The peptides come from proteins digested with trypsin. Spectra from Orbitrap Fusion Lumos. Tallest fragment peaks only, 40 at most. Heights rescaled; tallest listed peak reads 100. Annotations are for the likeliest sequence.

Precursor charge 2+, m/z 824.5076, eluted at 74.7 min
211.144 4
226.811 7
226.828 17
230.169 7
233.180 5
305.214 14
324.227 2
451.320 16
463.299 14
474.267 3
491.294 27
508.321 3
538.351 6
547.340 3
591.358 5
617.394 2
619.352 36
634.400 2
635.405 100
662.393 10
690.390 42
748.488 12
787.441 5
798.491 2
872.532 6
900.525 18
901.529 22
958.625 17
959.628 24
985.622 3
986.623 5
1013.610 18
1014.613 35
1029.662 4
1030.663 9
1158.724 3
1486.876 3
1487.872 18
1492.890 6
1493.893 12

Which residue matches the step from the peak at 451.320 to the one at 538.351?
The step is 87.031; serine (S) has residue mass 87.032 and matches it.

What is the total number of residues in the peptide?
The peptide has 9 residues.

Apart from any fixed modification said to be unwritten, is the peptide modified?
Yes, the peptide is modified: a TMTpro tag on the N-terminus and a TMTpro tag on K9.

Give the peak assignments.
451.320 y1 +K(+304.21), 538.351 y2 +S, 635.405 y3 +P, 748.488 y4 +I, 958.625 y6 +PI, 1029.662 y7 +A, 491.294 b1 +(+304.21)-W, 619.352 b2 +Q, 690.390 b3 +A, 787.441 b4 +P, 900.525 b5 +I, 1013.610 b6 +I, 617.394 y3-H2O, 463.299 a1, 591.358 a2, 662.393 a3, 872.532 a5, 985.622 a6, 211.144 internal-PI, 324.227 internal-PII, 305.214 whole tag

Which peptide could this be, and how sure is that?
(+304.21)-WQAPIIPSK(+304.21)
Assignment confidence: very high

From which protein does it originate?
Cupin type-2 domain-containing protein (Bd0870, Q6MPI3), residues 6 to 14.

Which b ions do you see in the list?
b1, b2, b3, b4, b5 and b6.

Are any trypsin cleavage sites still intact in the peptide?
Missed sites: 0.

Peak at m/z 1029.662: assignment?
m/z 1029.662 is assigned as y7, that is, the last 7 residues (APIIPSK), charge 1+.